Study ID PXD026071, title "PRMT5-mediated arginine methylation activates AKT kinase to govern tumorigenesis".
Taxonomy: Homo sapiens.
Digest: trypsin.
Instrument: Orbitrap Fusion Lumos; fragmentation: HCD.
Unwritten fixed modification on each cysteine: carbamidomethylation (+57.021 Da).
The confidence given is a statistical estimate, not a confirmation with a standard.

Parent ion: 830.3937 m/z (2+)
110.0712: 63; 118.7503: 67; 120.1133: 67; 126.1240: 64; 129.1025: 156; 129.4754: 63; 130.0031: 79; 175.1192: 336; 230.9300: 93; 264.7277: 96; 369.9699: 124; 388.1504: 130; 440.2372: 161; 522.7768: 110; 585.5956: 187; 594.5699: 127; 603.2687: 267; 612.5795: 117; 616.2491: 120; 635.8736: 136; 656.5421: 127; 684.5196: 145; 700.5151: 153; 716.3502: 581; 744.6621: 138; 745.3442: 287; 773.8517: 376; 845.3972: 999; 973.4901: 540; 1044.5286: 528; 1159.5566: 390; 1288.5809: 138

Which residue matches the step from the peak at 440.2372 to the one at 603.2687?
The match is methionine (M) with dioxidation: gap 163.0315, residue mass 163.0303.

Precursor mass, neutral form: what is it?
1658.773 Da, i.e. (m/z − 1.00728) × 2.

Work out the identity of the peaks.
845.40 -> y6, 716.35 -> y5, 973.49 -> y7, 1044.53 -> y8, 1159.56 -> y9, 773.85 -> y14++, 175.12 -> y1, 745.34 -> y13++, 603.27 -> y4, 440.24 -> y3, 110.07 -> Imm-H

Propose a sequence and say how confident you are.
LGGGSEDAKEIM[Dioxidation]QHR
Probability: 90%

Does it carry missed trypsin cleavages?
The sequence shows 1: after K9.

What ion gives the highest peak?
The m/z 845.3972 peak is y6, meaning the last 6 residues (EIMQHR), charge 1+.

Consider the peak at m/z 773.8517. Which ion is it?
The identity of the m/z 773.8517 peak is y14++: the last 14 residues (GGGSEDAKEIMQHR), charge 2+.